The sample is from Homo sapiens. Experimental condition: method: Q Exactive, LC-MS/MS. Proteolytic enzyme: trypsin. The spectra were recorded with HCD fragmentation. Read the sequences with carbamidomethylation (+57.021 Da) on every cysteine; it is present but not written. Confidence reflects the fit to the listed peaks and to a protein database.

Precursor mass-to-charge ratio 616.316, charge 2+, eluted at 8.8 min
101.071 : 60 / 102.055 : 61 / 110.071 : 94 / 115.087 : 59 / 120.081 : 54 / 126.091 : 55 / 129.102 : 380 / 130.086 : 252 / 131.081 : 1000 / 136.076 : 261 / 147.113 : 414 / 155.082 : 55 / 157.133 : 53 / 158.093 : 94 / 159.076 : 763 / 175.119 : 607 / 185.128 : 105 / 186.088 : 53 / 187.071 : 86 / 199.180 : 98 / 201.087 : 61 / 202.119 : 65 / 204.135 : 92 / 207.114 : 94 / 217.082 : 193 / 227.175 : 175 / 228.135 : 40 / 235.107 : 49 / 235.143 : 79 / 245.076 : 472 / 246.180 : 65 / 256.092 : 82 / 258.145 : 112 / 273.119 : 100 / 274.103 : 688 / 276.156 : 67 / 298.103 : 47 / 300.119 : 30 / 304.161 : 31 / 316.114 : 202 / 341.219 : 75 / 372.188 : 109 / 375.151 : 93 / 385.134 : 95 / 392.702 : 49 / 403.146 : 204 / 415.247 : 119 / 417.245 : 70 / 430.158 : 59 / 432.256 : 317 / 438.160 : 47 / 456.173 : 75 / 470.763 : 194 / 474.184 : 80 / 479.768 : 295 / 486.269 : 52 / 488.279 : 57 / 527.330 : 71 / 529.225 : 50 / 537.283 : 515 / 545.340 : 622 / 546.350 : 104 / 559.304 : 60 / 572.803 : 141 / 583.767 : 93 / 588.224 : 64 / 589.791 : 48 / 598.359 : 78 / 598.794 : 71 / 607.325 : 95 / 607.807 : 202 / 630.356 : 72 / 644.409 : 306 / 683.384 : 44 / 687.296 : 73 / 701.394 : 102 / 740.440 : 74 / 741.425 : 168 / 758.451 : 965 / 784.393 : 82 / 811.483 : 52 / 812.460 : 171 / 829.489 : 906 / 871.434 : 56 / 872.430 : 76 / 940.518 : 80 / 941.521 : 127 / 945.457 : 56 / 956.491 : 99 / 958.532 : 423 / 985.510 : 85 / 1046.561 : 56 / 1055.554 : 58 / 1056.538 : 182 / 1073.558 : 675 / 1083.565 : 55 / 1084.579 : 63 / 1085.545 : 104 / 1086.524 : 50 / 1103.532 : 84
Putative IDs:
* SADEANVLREK, 99%
Mods: none; Monoisotopic mass: 1230.6204 Da; Explained intensity: 73%; Backbone bonds with an ion: 10 of 10; Source protein: Nucleolar MIF4G domain-containing protein 1 (NOM1, Q5C9Z4); Location: 834-844; Protein's organism: Homo sapiens; Observed mass: 1230.617 Da; Order taken from the database: none
Assignments: [(102.055, "imm. E"), (129.102, "y1-18"), (130.086, "y1-17"), (131.081, "a2"), (147.113, "y1"), (158.093, "int. AN-28"), (159.076, "b2"), (186.088, "int. AN"), (187.071, "int. AD"), (201.087, "int. EA"), (217.082, "int. DE-28"), (245.076, "int. DE"), (256.092, "b3-18"), (258.145, "y2-18"), (274.103, "b3"), (276.156, "y2"), (298.103, "int. ADE-18"), (316.114, "int. ADE"), (375.151, "a4"), (385.134, "b4-18"), (403.146, "b4"), (415.247, "y7^2+"), (430.158, "int. DEAN"), (432.256, "y3"), (456.173, "b5-18"), (470.763, "y8-18^2+"), (474.184, "b5"), (479.768, "y8^2+"), (527.330, "y4-18"), (537.283, "y9^2+"), (545.340, "y4"), (572.803, "y10^2+"), (588.224, "b6"), (607.807, "p-17^2+"), (644.409, "y5"), (687.296, "b7"), (740.440, "y6-18"), (741.425, "y6-17"), (758.451, "y6"), (811.483, "y7-18"), (812.460, "y7-17"), (829.489, "y7"), (940.518, "y8-18"), (958.532, "y8"), (1055.554, "y9-18"), (1056.538, "y9-17"), (1073.558, "y9")]